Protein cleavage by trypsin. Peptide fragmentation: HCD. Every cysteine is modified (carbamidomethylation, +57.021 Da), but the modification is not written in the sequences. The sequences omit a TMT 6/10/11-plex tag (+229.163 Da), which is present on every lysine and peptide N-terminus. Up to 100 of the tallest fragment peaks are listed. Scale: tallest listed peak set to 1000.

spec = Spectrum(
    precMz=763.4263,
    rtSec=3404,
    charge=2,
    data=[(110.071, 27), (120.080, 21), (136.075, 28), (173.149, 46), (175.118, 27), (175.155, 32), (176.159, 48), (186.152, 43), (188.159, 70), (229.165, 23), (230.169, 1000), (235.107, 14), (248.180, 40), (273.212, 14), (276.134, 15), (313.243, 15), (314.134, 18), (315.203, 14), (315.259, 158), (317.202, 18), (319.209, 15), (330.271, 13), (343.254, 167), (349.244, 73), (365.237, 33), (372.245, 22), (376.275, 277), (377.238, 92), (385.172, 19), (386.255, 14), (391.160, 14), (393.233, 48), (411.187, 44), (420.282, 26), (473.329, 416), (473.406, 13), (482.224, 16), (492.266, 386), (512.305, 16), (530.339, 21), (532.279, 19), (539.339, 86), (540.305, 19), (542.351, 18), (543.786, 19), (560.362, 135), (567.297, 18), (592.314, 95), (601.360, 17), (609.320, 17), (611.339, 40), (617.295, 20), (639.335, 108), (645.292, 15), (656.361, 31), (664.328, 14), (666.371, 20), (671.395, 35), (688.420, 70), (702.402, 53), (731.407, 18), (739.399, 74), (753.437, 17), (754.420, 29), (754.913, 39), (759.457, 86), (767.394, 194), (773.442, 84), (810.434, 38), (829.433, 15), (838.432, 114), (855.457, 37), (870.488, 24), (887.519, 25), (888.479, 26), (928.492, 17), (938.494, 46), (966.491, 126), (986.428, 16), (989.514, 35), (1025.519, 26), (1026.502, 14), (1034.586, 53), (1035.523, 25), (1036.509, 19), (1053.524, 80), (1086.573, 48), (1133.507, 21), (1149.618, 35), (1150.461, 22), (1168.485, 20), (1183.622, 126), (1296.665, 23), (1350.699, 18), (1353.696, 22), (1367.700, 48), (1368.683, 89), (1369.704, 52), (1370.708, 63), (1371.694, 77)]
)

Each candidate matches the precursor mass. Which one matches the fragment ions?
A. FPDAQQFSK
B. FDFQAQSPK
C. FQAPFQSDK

FDFQAQSPK, candidate B. b and y ions matched to peaks: 3 for A, 15 for B and 3 for C.

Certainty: 99%
Peak labels:
m/z 120.080: F immonium
m/z 230.169: cleaved tag
m/z 276.134: internal FQ
m/z 349.244: a1
m/z 376.275: y1
m/z 377.238: b1
m/z 391.160: internal DFQ
m/z 473.329: y2
m/z 492.266: b2
m/z 542.351: y3-H2O
m/z 560.362: y3
m/z 611.339: a3
m/z 639.335: b3
m/z 671.395: y4-NH3
m/z 688.420: y4
m/z 739.399: a4
m/z 754.420: precursor-H2O++
m/z 754.913: precursor-NH3++
m/z 759.457: y5
m/z 767.394: b4
m/z 810.434: a5
m/z 838.432: b5
m/z 870.488: y6-NH3
m/z 887.519: y6
m/z 938.494: a6
m/z 966.491: b6
m/z 1034.586: y7
m/z 1053.524: b7
m/z 1149.618: y8